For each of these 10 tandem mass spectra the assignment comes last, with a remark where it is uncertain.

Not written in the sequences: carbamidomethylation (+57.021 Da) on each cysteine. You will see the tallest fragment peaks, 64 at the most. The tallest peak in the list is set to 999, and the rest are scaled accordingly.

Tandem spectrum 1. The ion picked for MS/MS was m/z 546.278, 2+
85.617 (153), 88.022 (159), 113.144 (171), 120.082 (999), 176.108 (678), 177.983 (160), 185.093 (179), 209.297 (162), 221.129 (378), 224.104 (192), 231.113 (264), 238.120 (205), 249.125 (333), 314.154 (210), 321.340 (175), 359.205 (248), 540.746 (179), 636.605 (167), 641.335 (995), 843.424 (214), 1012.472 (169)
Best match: FTTTPGQPSR
Posterior probability: 0.90
Molecular formula: C47H74N14O16; Explained intensity: 56%; Protein match: Fatty acid synthase subunit beta (SMACR_00840, A0A8S8ZKQ6)
Interpreted peaks:
imm(F)	120.082
int PS	185.093
a2	221.129
b2-H2O	231.113
b2	249.125
y3	359.205
y6	641.335
y8	843.424

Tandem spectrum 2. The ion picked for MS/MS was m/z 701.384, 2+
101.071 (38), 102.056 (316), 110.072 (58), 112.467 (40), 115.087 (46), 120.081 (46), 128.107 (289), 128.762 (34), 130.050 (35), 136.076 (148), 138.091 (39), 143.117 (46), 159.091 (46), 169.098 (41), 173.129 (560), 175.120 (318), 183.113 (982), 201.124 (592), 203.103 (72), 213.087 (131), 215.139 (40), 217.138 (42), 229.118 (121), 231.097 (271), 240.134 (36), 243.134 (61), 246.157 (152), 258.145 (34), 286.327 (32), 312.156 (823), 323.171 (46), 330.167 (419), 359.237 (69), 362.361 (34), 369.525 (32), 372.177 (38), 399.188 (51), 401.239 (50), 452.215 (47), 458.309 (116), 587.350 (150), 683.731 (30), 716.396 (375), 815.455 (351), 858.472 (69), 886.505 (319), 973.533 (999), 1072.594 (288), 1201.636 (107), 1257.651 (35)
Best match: VTEVSAVEEVLAR
Posterior probability: 0.99
Molecular formula: C60H104N16O22; Explained intensity: 83%; Protein match: Ankyrin repeat protein (SMACR_07156, A0A8S8ZQM5)
Interpreted peaks:
imm(E)	102.056
a2	173.129
y1	175.120
b2-H2O	183.113
b2	201.124
int TE-CO	203.103
int TE-H2O	213.087
int EV	229.118
int TE	231.097
int VSA-H2O	240.134
y2	246.157
int VSA	258.145
b3-H2O	312.156
b3	330.167
y3	359.237
y4	458.309
y5	587.350
y6	716.396
y7	815.455
y8	886.505
y9	973.533
y10	1072.594
y11	1201.636

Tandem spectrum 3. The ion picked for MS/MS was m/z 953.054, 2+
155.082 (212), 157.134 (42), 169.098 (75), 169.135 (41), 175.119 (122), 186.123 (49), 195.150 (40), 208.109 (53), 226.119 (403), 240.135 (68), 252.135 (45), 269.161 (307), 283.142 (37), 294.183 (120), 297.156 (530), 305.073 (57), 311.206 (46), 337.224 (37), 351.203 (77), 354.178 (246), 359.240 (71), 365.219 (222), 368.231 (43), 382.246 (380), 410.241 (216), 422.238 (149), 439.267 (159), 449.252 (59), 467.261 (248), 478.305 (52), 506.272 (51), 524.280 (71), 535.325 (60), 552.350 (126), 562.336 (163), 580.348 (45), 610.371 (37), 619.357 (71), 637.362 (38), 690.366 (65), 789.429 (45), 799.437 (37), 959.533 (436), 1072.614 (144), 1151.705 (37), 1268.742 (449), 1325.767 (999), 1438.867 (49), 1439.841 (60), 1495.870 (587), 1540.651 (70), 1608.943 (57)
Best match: (pyro)-QGKITGGRLPIIAVSANAR
Posterior probability: 0.60
Runners-up: none of these, probability 0.40
Interpreted peaks:
y1	175.119
a3	269.161
b3	297.156
a4	382.246
b4	410.241
y15	1495.870
y16	1608.943

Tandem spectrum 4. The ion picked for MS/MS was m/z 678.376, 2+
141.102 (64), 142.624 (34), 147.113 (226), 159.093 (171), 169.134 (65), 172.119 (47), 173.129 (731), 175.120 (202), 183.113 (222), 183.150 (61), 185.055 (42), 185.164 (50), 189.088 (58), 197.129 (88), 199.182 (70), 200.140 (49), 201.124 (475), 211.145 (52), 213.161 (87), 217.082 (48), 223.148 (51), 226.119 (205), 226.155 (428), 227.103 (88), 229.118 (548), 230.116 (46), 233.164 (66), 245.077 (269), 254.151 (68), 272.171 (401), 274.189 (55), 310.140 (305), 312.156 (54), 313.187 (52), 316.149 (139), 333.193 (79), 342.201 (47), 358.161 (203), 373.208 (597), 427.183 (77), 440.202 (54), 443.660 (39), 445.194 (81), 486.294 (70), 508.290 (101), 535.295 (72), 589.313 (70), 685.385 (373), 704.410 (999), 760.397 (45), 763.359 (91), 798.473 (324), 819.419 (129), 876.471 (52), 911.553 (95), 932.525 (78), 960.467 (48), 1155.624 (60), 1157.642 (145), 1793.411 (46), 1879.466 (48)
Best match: SLDELLAQLPEK
Posterior probability: 0.99
Molecular formula: C60H102N14O21; Explained intensity: 39%; Protein match: Alpha-aminoadipate reductase (SMACR_01210, A0A8S8ZNX2)
Interpreted peaks:
y1	147.113
a2	173.129
b2-H2O	183.113
b2	201.124
int LAQ	313.187
b3	316.149
int LDE	358.161
y3	373.208
b4-H2O	427.183
b4	445.194
y4	486.294
y6	685.385
y7	798.473
y8	911.553
y10	1155.624

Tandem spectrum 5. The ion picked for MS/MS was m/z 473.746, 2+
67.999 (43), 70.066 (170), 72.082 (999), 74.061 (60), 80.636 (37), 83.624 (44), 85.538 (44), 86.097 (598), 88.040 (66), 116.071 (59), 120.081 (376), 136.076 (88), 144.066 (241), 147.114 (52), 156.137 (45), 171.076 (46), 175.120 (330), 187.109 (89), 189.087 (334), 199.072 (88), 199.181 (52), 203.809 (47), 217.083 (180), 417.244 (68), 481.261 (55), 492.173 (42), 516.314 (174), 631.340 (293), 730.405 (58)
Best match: DTVDVIER
Posterior probability: 0.99
Molecular formula: C39H67N11O16; Explained intensity: 68%; Protein match: Glycogen [starch] synthase (SMACR_06646, A0A8S8ZZL8)
Interpreted peaks:
imm(V)	72.082
imm(T)	74.061
imm(L/I)	86.097
a1	88.040
y1	175.120
a2	189.087
b2-H2O	199.072
b2	217.083
y3	417.244
y4	516.314
y5	631.340
y6	730.405

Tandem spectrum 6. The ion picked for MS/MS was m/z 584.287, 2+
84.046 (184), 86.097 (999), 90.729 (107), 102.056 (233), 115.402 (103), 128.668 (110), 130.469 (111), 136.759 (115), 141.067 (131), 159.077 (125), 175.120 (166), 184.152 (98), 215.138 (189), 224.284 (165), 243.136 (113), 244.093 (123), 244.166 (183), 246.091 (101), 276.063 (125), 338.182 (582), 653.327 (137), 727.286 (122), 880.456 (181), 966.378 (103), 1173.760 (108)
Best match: ASEGGLVTDYR
Posterior probability: 0.99
Molecular formula: C49H78N14O19; Explained intensity: 61%; Protein match: Aromatic-L-amino-acid decarboxylase (SMACR_00940, A0A8S8ZWU6)
Interpreted peaks:
imm(E-H2O)	84.046
imm(L/I)	86.097
imm(E)	102.056
b2-H2O	141.067
b2	159.077
y1	175.120
int EGG	244.093
y2	338.182
y5	653.327
y8	880.456

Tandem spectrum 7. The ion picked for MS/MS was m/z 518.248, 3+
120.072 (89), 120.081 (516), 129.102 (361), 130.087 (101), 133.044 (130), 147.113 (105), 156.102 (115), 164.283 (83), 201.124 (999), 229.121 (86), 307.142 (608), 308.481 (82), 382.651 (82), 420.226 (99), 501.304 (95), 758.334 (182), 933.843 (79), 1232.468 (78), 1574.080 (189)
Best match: DIERDEVEFICK
Posterior probability: 0.90
Molecular formula: C66H105N17O24S; Explained intensity: 78%; Protein match: T-complex protein 1 subunit delta (SMACR_00605, A0A8S8ZHD3)
Interpreted peaks:
imm(F)	120.081
y1-H2O	129.102
y1-NH3	130.087
imm(C(cam))	133.044
y1	147.113
a2	201.124
b2	229.121
y2	307.142
y3	420.226
b6	758.334

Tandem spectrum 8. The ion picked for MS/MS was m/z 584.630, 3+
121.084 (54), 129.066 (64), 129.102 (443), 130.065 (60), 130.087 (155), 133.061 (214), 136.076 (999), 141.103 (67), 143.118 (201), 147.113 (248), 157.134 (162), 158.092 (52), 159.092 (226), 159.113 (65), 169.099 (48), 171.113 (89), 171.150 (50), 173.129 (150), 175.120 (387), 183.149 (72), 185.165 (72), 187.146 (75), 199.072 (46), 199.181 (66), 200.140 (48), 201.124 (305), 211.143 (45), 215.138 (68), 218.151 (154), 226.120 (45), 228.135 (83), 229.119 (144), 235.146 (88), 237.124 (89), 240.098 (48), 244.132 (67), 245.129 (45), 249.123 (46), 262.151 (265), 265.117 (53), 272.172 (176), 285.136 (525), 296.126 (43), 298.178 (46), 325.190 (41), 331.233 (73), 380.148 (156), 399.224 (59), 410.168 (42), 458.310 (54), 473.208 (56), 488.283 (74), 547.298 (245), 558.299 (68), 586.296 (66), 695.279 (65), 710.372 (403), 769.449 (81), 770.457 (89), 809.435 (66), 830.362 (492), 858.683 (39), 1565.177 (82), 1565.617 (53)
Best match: SRDNLEDLVYTDIAK
Posterior probability: 0.99
Molecular formula: C75H122N20O28; Explained intensity: 53%; Protein match: Tyrosine--tRNA ligase (SMACR_05150, A0A8S8ZM13)
Interpreted peaks:
y1-H2O	129.102
y1-NH3	130.087
imm(Y)	136.076
y1	147.113
y2-H2O	200.140
y2-NH3	201.124
y2	218.151
int NL	228.135
int DL	229.119
int YT-CO	237.124
int YT	265.117
b5-NH3 2+	285.136
y3	331.233
int YTD	380.148
b4	473.208
a5	558.299
b5	586.296
y6	710.372
y7	809.435
b7	830.362

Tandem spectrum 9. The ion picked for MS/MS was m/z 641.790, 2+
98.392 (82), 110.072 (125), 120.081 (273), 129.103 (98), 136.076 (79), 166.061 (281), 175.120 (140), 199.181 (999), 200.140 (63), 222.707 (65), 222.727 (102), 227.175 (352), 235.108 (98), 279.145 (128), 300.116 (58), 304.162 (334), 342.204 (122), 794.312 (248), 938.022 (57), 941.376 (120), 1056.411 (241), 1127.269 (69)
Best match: IIDFGSACDER
Posterior probability: 0.99
Molecular formula: C53H83N15O20S; Explained intensity: 68%; Protein match: Protein kinase domain-containing protein (SMACR_02146, A0A8S8ZUZ2)
Interpreted peaks:
imm(F)	120.081
y1	175.120
a2	199.181
b2	227.175
y2	304.162
b3	342.204
y7	794.312
y8	941.376
y9	1056.411

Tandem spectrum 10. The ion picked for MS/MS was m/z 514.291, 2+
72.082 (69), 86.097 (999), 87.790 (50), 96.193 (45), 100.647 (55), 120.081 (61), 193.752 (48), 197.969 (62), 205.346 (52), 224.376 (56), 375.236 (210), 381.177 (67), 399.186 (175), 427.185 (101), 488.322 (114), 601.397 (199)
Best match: (pyro)-QDSILILSR
Posterior probability: 0.90
Molecular formula: C45H78N12O15; Explained intensity: 76%; Protein match: Vacuolar calcium ion transporter (SMACR_03870, A0A8S8ZP66)
Interpreted peaks:
imm(L/I)	86.097
y3	375.236
a4	399.186
b4	427.185
y4	488.322
y5	601.397

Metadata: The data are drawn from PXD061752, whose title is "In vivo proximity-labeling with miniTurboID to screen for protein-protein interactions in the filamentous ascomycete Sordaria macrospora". Material from Sordaria macrospora was analysed. Mycelium grown 3 days in BMM, biotin pulse; lysis, Strep-Tactin affinity capture of biotinylated proteins, SDS-PAGE, in-gel trypsin digestion, C18 StageTips; nanoLC C18 on Q Exactive HF, data-dependent top10 HCD; MaxQuant LFQ. Proteolytic enzyme: trypsin. Instrument | Q Exactive HF. These are deconvoluted peaks, so an ion of higher charge, the precursor included, can appear at its 1+ m/z.